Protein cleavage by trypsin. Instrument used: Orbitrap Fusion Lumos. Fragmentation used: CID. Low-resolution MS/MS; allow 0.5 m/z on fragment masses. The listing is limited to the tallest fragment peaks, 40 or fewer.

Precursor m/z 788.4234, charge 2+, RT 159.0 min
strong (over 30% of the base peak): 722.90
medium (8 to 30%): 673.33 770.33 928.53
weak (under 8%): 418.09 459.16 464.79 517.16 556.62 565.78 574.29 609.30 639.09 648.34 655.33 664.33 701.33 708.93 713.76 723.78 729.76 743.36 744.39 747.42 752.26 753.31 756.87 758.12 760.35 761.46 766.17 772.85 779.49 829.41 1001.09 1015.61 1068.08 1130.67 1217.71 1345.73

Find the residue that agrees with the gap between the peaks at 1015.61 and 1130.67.
That is a gap of 115.06, so it matches aspartate (D) (residue mass 115.03).

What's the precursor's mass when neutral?
A neutral mass of 1574.832 Da follows from (m/z − 1.00728) × 2.

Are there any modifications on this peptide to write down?
Yes, list a TMT 6/10/11-plex tag on the N-terminus.

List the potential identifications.
[TMT6plex]-LTQEQVSDSQVL
Confidence: very high

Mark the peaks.
648.34,y6
701.33,b4
829.41,b5
928.53,b6
1015.61,b7
1130.67,b8
1345.73,b10
673.33,a4
779.49,p-H2O^2+

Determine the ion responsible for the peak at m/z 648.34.
The ion y6 gives the peak at m/z 648.34; it corresponds to the last 6 residues (SDSQVL), charge 1+.

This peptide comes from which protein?
ER membrane protein complex subunit 3 (Emc3, Q5U2V8), residues 44 to 55.

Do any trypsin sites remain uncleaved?
No missed cleavages.

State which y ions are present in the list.
y6.